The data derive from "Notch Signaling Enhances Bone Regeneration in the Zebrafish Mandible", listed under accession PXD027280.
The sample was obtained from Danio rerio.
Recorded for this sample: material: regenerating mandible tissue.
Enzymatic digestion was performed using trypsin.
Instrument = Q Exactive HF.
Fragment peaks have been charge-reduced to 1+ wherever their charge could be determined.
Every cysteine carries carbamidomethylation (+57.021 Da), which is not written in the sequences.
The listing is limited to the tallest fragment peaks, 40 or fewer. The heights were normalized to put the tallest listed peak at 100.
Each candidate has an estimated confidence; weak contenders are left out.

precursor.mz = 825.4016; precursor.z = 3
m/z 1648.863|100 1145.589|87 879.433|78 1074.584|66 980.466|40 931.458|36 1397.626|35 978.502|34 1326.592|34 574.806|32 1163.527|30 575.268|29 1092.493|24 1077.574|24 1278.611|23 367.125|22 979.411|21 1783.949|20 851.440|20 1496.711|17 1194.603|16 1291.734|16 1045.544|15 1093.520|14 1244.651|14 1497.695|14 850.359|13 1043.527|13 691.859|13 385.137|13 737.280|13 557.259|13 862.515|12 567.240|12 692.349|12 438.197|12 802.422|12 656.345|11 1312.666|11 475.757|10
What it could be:
1. KPISDGGSHVVAYALEICEGEDK (90%)
Modified residues: only the fixed ones
Error: +1.4 ppm
Intensity explained: 39%
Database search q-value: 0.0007
Residues whose order the peaks leave open: K1-H9, C18-K23
Annotation: {"737.280": "y6+", "850.359": "y7+", "979.411": "y8+", "1092.493": "y9+", "1163.527": "y10+", "1326.592": "y11+", "1397.626": "y12+", "1496.711": "y13+", "879.433": "b9+", "978.502": "b10+", "1077.574": "b11+", "574.806": "b12++", "656.345": "b13++", "691.859": "b14++", "851.440": "a9+"}